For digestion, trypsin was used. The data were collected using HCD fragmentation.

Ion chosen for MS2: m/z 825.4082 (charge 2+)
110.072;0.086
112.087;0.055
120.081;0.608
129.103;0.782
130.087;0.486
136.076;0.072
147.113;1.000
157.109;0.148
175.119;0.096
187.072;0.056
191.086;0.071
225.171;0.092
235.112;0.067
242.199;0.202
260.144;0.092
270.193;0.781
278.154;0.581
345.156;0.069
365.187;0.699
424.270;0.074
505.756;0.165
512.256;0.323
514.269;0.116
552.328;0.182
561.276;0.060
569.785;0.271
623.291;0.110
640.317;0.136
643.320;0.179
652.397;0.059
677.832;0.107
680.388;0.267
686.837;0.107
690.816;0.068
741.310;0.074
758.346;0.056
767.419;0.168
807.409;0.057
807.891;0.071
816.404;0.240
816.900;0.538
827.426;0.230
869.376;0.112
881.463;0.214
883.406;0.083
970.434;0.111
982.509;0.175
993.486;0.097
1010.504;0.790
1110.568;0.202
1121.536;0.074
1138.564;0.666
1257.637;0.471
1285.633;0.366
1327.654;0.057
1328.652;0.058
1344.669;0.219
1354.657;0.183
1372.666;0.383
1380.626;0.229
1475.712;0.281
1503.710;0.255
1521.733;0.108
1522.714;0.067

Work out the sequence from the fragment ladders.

The precursor sits at m/z 825.4082 with charge 2+, so the neutral mass is 1648.802 Da.

y ladder from the C-terminus, baseline water + proton = 19.018:
y1 147.113: +128.095 = K
y2 278.154: +131.041 = M
y3 365.187: +87.033 = S
y4 512.256: +147.069 = F
y5 640.317: +128.061 = Q
y 883.406: +243.089 = a mass that would fit D + Q, or E + N, or G + W
y 970.434: +87.028 = S
y 1380.626: +410.192 = a gap, left open
Remainder from the last y ion to MH+: 269.18 = a mass that would fit L/I + R

In the b series, reading runs from the N-terminus and begins at a proton (1.007):
b2 270.193: +269.186 = a mass that would fit L/I + R
b4 424.270: +154.077 = a mass that would fit G + P
b5 552.328: +128.058 = Q
b6 680.388: +128.060 = Q
b7 767.419: +87.031 = S
b 881.463: +114.044 = possibly N, or G + G
b 1010.504: +129.041 = E
b 1138.564: +128.060 = Q
b 1285.633: +147.069 = F
b 1372.666: +87.033 = S
b 1503.710: +131.044 = M
How far from the last b ion to MH+ minus water? 128.09 = K

These singly charged ions give only part of the sequence: <269.186><154.077>QQS<114.044>EQFSMK.

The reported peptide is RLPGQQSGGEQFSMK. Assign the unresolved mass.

RL weighs 269.185, for the gap of 269.186.
PG weighs 154.074, for the gap of 154.077.
GG weighs 114.043, for the gap of 114.044.
Whole peptide: calculated 1648.799 Da, measured 1648.802.

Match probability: 0.99
Labelled peaks:
112.09 → Imm-R-NH3
120.08 → Imm-F
129.10 → y1-H2O
130.09 → y1-NH3
147.11 → y1
187.07 → internal GE
242.20 → a2
260.14 → y2-H2O
270.19 → b2
278.15 → y2
365.19 → y3
424.27 → b4
505.76 → b10^2
512.26 → y4
552.33 → b5
561.28 → b11-NH3^2
569.79 → b11^2
623.29 → y5-NH3
640.32 → y5
643.32 → b12^2
677.83 → b13-H2O^2
680.39 → b6
686.84 → b13^2
690.82 → y13^2
767.42 → b7
807.41 → b8-NH3
816.40 → parent-H2O^2
816.90 → parent-NH3^2
881.46 → b9
883.41 → y8
970.43 → y9
982.51 → a10
993.49 → b10-NH3
1010.50 → b10
1110.57 → a11
1121.54 → b11-NH3
1138.56 → b11
1257.64 → a12
1285.63 → b12
1344.67 → a13
1354.66 → b13-H2O
1372.67 → b13
1380.63 → y13
1475.71 → y14-H2O
1503.71 → b14